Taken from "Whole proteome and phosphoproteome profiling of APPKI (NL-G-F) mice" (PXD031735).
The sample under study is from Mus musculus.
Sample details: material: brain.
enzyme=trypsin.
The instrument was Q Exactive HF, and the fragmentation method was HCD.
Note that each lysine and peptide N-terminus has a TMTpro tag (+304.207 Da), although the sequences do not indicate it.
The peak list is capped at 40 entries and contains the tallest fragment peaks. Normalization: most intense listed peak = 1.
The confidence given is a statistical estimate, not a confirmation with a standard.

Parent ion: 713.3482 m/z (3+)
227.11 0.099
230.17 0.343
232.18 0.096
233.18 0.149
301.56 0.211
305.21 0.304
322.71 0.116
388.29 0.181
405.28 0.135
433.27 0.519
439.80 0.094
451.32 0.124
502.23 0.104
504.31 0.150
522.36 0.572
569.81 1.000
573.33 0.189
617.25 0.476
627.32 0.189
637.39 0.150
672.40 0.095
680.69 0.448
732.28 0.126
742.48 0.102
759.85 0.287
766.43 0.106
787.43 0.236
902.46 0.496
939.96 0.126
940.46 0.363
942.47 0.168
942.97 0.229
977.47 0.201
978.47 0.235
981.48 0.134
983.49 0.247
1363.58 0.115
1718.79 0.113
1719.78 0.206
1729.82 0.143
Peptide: QAS(+79.97)VDDSREEDKA [99%]
Modifications: phosphorylation on S3
Calculated monoisotopic mass: 2137.0186 Da
Precursor error: +2.0 ppm
Intensity explained: 53%
Protein's organism: Mus musculus
Precursor neutral mass: 2137.023 Da
Matched peaks: 522.36 -> y2 | 637.39 -> y3 | 766.43 -> y4 | 569.81 -> y7²⁺ | 627.32 -> y8²⁺ | 433.27 -> b1 | 504.31 -> b2 | 573.33 -> b3-H3PO4 | 672.40 -> b4-H3PO4 | 787.43 -> b5-H3PO4 | 902.46 -> b6-H3PO4 | 759.85 -> b11-H3PO4²⁺ | 405.28 -> a1 | 680.69 -> parent-H3PO4³⁺ | 502.23 -> int(SREE) | 305.21 -> whole tag